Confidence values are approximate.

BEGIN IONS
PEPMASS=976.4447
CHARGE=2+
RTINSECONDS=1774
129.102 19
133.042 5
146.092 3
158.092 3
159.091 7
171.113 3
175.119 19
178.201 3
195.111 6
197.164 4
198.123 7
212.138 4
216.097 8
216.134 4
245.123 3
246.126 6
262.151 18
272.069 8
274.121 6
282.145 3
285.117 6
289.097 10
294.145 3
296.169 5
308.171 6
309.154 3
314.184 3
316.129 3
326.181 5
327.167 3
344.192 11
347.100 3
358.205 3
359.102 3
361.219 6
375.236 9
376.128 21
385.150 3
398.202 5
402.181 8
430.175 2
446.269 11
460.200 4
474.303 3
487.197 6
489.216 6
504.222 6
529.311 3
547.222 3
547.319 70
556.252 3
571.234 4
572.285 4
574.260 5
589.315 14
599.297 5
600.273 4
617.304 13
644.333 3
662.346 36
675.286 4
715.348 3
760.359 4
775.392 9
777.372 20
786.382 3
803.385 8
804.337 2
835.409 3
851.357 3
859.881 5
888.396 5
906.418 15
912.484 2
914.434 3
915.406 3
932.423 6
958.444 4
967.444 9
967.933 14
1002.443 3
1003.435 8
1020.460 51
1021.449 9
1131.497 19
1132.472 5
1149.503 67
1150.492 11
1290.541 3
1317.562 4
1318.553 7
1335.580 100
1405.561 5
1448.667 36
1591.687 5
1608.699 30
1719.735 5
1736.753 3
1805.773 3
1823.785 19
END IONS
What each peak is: 175.119 [y1], 262.151 [y2], 375.236 [y3], 446.269 [y4], 547.319 [y5], 662.346 [y6], 777.372 [y7], 906.418 [y8], 1020.460 [y9], 1149.503 [y10], 1335.580 [y11], 1448.667 [y12], 1608.699 [y13], 1736.753 [y14], 1823.785 [y15], 216.134 [b2], 344.192 [b3], 504.222 [b4], 617.304 [b5], 803.385 [b6], 932.423 [b7], 1290.541 [b10], 1405.561 [b11], 158.092 [y1-NH3], 245.123 [y2-NH3], 358.205 [y3-NH3], 529.311 [y5-H2O], 644.333 [y6-H2O], 888.396 [y8-H2O], 1002.443 [y9-H2O], 1003.435 [y9-NH3], 1131.497 [y10-H2O], 1132.472 [y10-NH3], 1317.562 [y11-H2O], 1318.553 [y11-NH3], 1719.735 [y14-NH3], 859.881 [y14-H2O^2], 1805.773 [y15-H2O], 198.123 [b2-H2O], 326.181 [b3-H2O], 327.167 [b3-NH3], 487.197 [b4-NH3], 599.297 [b5-H2O], 915.406 [b7-NH3], 589.315 [a5], 775.392 [a6], 967.444 [precursor-H2O^2], 967.933 [precursor-NH3^2], 216.097 [internal SQ], 246.126 [internal C[+57.0215]L-CO], 274.121 [internal C[+57.0215]L], 289.097 [internal QC[+57.0215]], 316.129 [internal WE], 376.128 [internal SQC[+57.0215]], 402.181 [internal QC[+57.0215]L], 430.175 [internal WEN], 460.200 [internal C[+57.0215]LW], 133.042 [C(cam) immonium], 159.091 [W immonium]
Best match: KSQC[+57.0215]LWENEDDTAISR (prob. 99%)
Modified residues: carbamidomethylation on C4 | Monoisotopic mass: 1950.8742 Da | Explained intensity: 81% | Stretches of unproven order: none

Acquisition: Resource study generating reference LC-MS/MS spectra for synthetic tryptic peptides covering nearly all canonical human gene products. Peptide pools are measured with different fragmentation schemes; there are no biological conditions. Sample conditions: run type: standard. Ions fragmented via HCD. Sample: chemically synthesised peptides.